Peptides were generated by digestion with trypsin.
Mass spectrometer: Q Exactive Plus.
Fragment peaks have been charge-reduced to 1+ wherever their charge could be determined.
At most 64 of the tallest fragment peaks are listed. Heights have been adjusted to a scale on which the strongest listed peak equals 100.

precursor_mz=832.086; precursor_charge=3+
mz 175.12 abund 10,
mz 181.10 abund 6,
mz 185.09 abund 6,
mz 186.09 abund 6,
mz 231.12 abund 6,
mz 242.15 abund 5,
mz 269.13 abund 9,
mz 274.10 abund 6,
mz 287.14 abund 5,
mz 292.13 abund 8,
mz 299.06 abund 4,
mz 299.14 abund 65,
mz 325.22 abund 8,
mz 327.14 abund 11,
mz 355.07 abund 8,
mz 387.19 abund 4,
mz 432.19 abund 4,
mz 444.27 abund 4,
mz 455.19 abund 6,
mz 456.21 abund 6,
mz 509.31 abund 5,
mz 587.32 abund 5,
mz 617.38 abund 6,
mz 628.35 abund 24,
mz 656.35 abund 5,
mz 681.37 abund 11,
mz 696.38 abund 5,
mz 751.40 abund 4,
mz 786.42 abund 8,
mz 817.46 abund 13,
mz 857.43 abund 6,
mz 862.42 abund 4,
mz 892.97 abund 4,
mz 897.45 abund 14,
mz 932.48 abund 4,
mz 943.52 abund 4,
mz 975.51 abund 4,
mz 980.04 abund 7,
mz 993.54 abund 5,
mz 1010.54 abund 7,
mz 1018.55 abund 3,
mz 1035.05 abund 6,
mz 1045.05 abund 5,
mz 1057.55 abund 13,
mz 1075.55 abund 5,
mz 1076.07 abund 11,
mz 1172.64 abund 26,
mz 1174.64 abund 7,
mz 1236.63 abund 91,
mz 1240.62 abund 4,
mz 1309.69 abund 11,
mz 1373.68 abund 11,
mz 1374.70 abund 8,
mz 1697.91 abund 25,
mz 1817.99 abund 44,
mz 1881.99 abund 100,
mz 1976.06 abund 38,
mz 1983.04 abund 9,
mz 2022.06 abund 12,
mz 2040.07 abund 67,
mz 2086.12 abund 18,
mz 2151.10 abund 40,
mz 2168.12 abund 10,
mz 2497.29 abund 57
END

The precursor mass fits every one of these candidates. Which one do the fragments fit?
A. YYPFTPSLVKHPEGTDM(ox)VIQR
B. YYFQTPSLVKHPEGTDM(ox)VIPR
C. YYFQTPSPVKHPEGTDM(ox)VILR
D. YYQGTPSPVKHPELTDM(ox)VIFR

YYQGTPSPVKHPELTDM(ox)VIFR, listed as D.

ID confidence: high, 99%
Fragment ions: {"175.12": "y1", "681.37": "y5", "897.45": "y7", "1010.54": "y8", "1236.63": "y10", "1373.68": "y11", "751.40": "y12++", "1697.91": "y14", "892.97": "y15++", "1881.99": "y16", "1983.04": "y17", "2040.07": "y18", "2168.12": "y19", "327.14": "b2", "455.19": "b3", "617.38": "y5-CH4SO", "1172.64": "y10-CH4SO", "1309.69": "y11-CH4SO", "1817.99": "y16-CH4SO", "932.48": "y16-H2O++", "1976.06": "y18-CH4SO", "2022.06": "y18-H2O", "2151.10": "y19-NH3", "1075.55": "y19-H2O++", "1240.62": "b11-H2O", "299.14": "a2", "185.09": "internal PS", "186.09": "internal QG", "269.13": "internal QGT-H2O", "287.14": "internal QGT", "292.13": "internal YQ", "325.22": "internal PVK", "509.31": "internal PSPVK"}